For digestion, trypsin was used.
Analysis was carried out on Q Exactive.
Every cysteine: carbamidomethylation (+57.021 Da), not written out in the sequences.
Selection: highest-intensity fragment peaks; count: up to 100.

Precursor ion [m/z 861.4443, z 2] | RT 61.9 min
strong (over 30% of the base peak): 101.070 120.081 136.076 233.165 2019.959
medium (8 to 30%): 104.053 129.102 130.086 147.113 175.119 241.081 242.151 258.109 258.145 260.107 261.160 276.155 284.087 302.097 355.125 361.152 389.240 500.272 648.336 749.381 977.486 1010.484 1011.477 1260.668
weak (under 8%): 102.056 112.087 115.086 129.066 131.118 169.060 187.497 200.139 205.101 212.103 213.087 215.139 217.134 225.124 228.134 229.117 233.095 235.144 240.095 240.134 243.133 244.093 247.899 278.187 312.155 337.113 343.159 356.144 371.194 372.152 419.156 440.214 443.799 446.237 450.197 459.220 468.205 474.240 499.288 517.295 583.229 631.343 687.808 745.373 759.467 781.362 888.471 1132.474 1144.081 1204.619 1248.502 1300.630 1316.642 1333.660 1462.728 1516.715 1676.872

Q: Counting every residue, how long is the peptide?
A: 14 residues long.

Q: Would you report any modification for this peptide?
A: No modification to report.

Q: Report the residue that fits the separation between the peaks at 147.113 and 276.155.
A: A difference of 129.042 is observed; it matches glutamate (E), residue mass 129.043.

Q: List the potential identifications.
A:
1. FLQENLDLTMQIEK (99%)

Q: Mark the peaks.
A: immonium Q = 101.070, immonium E = 102.056, immonium M = 104.053, immonium F = 120.081, y1-18 = 129.102, y1-17 = 130.086, y1 = 147.113, a2 = 233.165, y2-18 = 258.145, b2 = 261.160, y2 = 276.155, internal NLD = 343.159, internal TMQ = 361.152, internal LQE = 371.194, internal QEN = 372.152, y3 = 389.240, internal LTMQ = 474.240, y4-18 = 499.288, y4-17 = 500.272, y4 = 517.295, y5 = 648.336, y6 = 749.381, y8 = 977.486, y10 = 1204.619, b11 = 1333.660

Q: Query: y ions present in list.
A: y1, y2, y3, y4, y5, y6, y8 and y10.

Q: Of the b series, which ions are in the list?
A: b2 and b11.

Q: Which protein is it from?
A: Protein RecA (recA, A0A0B7H0C5, Treponema phagedenis), residues 322 to 335.

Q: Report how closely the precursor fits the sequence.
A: +2.0 ppm, based on a calculated m/z of 861.4426.